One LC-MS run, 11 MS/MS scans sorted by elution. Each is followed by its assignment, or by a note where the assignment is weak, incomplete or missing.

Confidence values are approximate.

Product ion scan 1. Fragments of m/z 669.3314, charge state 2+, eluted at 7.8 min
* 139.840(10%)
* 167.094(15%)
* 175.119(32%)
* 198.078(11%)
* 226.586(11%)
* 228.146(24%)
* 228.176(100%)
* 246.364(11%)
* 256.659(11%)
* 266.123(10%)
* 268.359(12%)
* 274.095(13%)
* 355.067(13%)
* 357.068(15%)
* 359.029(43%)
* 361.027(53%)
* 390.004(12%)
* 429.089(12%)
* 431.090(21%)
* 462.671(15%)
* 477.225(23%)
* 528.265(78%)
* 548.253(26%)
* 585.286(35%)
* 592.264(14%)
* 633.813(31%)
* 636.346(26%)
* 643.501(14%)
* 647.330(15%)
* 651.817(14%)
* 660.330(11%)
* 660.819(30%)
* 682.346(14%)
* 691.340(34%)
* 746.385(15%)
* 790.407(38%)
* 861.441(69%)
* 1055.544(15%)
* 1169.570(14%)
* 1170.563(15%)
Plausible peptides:
  APNH[+57.0215]AVVSQSDR	90%
Molecular formula: C54H88N20O20 | Explained intensity: 50% | Backbone bonds with an ion: 8 of 11
What each peak is:
175.119	y1+
592.264	y5+
691.340	y6+
790.407	y7+
861.441	y8+
528.265	y9++
1169.570	y10+
585.286	y10++
633.813	y11++
477.225	b4+
548.253	b5+
647.330	b6+
746.385	b7+
660.330	parent-H2O++
660.819	parent-NH3++
266.123	H[+57.0215]A internal
1170.563	y10+ iso1

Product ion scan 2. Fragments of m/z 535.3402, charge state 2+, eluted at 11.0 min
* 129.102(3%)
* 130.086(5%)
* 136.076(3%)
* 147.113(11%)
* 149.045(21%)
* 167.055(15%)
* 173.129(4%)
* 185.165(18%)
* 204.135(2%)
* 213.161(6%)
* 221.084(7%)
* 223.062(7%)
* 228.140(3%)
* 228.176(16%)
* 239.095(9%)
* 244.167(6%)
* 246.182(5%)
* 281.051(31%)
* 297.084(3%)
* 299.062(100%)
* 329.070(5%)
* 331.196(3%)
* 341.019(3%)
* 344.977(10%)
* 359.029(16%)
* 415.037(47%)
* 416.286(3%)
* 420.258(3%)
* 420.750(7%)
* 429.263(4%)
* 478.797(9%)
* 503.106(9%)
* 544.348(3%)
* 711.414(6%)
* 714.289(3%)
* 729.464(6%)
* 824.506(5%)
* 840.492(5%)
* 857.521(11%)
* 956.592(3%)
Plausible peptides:
  IVQK[+57.0215]QGIVK	90%
Molecular formula: C48H88N14O13 | Explained intensity: 25% | Backbone bonds with an ion: 8 of 8
What each peak is:
147.113	y1+
246.182	y2+
416.286	y4+
544.348	y5+
729.464	y6+
857.521	y7+
429.263	y7++
956.592	y8+
478.797	y8++
213.161	b2+
711.414	b6+
824.506	b7+
129.102	y1-H2O+
130.086	y1-NH3+
840.492	y7-NH3+
420.750	y7-NH3++
185.165	a2+

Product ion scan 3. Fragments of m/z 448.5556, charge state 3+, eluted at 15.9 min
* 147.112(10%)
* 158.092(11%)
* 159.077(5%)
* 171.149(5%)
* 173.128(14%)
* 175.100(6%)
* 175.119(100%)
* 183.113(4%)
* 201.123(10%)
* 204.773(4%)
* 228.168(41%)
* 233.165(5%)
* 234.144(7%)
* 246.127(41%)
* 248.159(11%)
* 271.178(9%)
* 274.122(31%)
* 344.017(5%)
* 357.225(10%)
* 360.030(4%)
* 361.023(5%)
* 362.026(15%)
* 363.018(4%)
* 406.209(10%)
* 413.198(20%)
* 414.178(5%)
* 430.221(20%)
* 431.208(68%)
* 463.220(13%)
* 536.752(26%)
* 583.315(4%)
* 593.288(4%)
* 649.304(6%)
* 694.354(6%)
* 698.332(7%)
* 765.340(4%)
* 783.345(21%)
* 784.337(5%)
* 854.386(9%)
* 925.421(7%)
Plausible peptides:
  ASIFAC[+57.0215]SHVHSK	90%
Molecular formula: C58H90N18O17S | Explained intensity: 15% | Backbone bonds with an ion: 7 of 11
What each peak is:
147.112	y1+
234.144	y2+
694.354	y6+
854.386	y7+
925.421	y8+
463.220	y8++
536.752	y9++
593.288	y10++
159.077	b2+

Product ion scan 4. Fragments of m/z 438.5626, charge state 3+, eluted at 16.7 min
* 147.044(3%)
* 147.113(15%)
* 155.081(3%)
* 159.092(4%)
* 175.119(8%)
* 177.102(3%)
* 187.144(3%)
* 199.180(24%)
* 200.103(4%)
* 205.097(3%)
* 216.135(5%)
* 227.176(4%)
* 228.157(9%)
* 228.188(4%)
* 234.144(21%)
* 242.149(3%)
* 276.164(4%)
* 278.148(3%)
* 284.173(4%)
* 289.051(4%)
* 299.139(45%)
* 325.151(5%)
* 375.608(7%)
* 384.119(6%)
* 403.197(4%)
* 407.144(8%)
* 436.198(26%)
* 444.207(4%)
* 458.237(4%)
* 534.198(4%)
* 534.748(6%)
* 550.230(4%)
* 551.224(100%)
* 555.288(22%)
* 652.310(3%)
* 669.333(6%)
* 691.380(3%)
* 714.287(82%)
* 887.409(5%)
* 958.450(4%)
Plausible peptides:
  IIQASMNPSSHK at M+1	99%
Molecular formula: C55H93N17O18S | Explained intensity: 22% | Backbone bonds with an ion: 8 of 11
What each peak is:
147.113	y1+
284.173	y2+
458.237	y4+
555.288	y5+
278.148	y5++
669.333	y6+
887.409	y8+
444.207	y8++
958.450	y9+
227.176	b2+
177.102	y3-H2O++
652.310	y6-NH3+
534.748	y10-H2O++
199.180	a2+

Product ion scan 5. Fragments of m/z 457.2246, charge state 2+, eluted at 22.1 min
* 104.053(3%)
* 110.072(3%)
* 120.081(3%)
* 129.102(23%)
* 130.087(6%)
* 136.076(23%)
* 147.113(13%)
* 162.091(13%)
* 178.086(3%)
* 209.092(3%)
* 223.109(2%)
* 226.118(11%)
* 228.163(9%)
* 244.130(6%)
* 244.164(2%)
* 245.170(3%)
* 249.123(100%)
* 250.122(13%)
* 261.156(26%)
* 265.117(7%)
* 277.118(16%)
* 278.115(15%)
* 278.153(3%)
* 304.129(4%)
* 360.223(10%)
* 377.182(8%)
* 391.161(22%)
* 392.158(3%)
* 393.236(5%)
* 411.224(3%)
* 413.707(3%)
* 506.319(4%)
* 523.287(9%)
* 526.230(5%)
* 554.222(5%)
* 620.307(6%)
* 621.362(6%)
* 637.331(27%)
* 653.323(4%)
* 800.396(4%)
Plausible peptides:
  [+26.0157]-SYNYVNK	85%
Explained intensity: 74% | Backbone bonds with an ion: 6 of 6
What each peak is:
147.113	y1+
261.156	y2+
360.223	y3+
523.287	y4+
637.331	y5+
800.396	y6+
277.118	b2+
391.161	b3+
554.222	b4+
129.102	y1-H2O+
130.087	y1-NH3+
244.130	y2-NH3+
620.307	y5-NH3+
249.123	a2+
526.230	a4+
278.115	YN internal
377.182	NYV internal
136.076	imm Y

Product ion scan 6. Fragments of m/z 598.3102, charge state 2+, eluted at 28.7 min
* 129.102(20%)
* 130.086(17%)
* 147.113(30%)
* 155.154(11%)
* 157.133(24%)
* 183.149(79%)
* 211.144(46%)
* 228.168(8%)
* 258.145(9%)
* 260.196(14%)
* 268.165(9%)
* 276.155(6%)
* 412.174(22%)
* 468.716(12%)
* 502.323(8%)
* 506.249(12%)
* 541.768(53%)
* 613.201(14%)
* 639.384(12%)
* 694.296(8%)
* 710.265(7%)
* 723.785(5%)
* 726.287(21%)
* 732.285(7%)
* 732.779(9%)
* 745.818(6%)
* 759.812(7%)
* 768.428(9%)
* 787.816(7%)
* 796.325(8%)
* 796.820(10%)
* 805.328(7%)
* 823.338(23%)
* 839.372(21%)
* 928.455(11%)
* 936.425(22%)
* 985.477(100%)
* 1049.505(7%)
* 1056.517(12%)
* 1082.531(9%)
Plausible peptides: not identified

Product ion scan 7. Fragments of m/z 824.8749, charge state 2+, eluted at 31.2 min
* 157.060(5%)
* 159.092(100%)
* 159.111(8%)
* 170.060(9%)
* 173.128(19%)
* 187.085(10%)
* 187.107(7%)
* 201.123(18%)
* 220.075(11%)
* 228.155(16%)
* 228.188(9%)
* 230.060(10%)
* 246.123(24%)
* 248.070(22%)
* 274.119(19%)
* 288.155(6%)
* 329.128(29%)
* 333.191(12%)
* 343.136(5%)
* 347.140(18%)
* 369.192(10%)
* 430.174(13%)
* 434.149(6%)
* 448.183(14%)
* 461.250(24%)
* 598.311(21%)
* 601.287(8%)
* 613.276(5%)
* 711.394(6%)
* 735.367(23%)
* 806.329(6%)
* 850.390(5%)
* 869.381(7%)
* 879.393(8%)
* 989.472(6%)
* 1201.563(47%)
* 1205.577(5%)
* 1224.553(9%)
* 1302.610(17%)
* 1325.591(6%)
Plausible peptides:
  C[+57.0215]SVTPDYDLHGAWK	99%
Molecular formula: C73H105N19O23S | Explained intensity: 68% | Backbone bonds with an ion: 8 of 13
What each peak is:
333.191	y2+
461.250	y4+
598.311	y5+
711.394	y6+
989.472	y8+
1201.563	y10+
601.287	y10++
1302.610	y11+
248.070	b2+
347.140	b3+
448.183	b4+
230.060	b2-H2O+
329.128	b3-H2O+
430.174	b4-H2O+
220.075	a2+
173.128	VT-CO internal
187.107	SV internal
201.123	VT internal
288.155	SVT internal
159.092	imm W

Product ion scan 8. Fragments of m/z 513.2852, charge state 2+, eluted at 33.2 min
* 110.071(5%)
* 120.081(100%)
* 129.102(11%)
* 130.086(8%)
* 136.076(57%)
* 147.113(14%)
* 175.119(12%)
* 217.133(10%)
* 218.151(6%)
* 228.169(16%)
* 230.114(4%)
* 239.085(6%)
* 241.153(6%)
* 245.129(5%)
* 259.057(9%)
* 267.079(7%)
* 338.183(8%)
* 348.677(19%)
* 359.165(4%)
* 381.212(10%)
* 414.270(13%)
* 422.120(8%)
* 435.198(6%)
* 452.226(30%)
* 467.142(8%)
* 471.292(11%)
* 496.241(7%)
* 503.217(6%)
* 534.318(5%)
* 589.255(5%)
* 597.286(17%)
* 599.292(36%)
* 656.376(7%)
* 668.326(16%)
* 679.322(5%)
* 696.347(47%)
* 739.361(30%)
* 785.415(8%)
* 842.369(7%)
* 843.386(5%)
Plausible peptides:
  [+27.9949]-IVEGQPNLK	40%
What each peak is:
147.113	y1+
471.292	y4+
656.376	y6+
785.415	y7+
241.153	b2+
129.102	y1-H2O+
130.086	y1-NH3+

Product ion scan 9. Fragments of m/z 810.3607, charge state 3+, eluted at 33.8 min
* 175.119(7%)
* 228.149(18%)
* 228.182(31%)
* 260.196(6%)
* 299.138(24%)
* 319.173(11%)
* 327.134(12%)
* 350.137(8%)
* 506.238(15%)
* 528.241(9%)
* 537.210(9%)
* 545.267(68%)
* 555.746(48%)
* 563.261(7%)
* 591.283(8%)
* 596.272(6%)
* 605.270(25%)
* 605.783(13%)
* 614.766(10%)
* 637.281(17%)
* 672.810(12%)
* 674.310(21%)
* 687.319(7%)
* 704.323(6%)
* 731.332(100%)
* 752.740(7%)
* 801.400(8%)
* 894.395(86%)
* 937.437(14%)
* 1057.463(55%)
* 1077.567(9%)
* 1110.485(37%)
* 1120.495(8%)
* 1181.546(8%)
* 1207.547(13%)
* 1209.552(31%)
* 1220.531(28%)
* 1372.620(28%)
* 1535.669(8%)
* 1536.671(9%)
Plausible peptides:
  [+27.9949]-KPDHPASSFDVYYYGEPEGSR	80%
What each peak is:
175.119	y1+
319.173	y3+
545.267	y5+
674.310	y6+
731.332	y7+
894.395	y8+
1057.463	y9+
1220.531	y10+
506.238	b4+
1110.485	b10+
555.746	b10++
1209.552	b11+
1372.620	b12+
1535.669	b13+
528.241	y5-NH3+
596.272	b11-H2O++
299.138	YY-CO internal
327.134	YY internal
350.137	SFD internal
605.270	PDHPAS internal
1536.671	b13+ iso1

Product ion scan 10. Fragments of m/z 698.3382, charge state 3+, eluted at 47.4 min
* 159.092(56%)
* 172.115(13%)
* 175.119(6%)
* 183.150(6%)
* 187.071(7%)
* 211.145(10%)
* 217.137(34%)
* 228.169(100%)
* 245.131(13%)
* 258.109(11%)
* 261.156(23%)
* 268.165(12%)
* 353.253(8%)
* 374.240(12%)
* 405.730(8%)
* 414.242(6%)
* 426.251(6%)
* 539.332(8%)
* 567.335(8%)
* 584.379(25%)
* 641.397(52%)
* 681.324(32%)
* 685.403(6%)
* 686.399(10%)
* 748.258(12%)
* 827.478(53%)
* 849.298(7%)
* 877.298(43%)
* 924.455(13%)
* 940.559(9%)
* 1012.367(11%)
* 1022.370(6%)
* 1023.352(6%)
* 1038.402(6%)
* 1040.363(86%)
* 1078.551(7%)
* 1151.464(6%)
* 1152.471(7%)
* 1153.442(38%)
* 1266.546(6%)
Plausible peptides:
  MLYSNDEYLIWGPLINK, carrying an aluminium ion in place of three protons (+23.958 Da) at an undetermined site	90%
What each peak is:
261.156	y2+
374.240	y3+
584.379	y5+
641.397	y6+
827.478	y7+
414.242	y7++
940.559	y8+
245.131	b2+
748.258	b6+
877.298	b7+
1040.363	b8+
1153.442	b9+
1266.546	b10+
405.730	y7-NH3++
217.137	a2+
849.298	a7+
1012.367	a8+
183.150	PL-CO internal
211.145	PL internal
268.165	GPL internal
159.092	imm W

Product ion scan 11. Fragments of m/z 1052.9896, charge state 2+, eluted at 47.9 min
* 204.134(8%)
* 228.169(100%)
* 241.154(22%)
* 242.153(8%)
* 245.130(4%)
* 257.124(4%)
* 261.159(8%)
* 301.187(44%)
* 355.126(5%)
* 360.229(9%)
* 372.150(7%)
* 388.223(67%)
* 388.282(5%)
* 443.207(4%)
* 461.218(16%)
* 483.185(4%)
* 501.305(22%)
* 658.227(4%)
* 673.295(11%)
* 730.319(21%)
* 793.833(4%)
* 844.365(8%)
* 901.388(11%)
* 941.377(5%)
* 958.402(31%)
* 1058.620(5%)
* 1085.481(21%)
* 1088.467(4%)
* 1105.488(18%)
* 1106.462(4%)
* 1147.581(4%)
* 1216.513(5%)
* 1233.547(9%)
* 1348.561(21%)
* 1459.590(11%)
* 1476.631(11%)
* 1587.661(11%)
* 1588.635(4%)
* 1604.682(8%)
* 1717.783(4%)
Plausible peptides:
  [+27.9949]-VLFLQQDQFGGNGPDC[+57.0215]PGK	85%
Molecular formula: C92H137N25O30S | Explained intensity: 71% | Backbone bonds with an ion: 15 of 18
What each peak is:
204.134	y2+
301.187	y3+
461.218	y4+
673.295	y6+
730.319	y7+
844.365	y8+
901.388	y9+
958.402	y10+
1105.488	y11+
1233.547	y12+
1348.561	y13+
1476.631	y14+
1604.682	y15+
1717.783	y16+
241.154	b2+
388.223	b3+
501.305	b4+
1147.581	b9+
443.207	y4-H2O+
941.377	y10-NH3+
1216.513	y12-NH3+
1459.590	y14-NH3+
1587.661	y15-NH3+
793.833	y15-H2O++
360.229	a3+
257.124	QQ internal
261.159	LF internal
372.150	QQD internal

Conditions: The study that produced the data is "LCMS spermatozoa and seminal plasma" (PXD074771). Origin (species): Equus caballus. Proteolytic enzyme: trypsin. The fragmentation method was HCD, and the measurements were made on Q Exactive HF.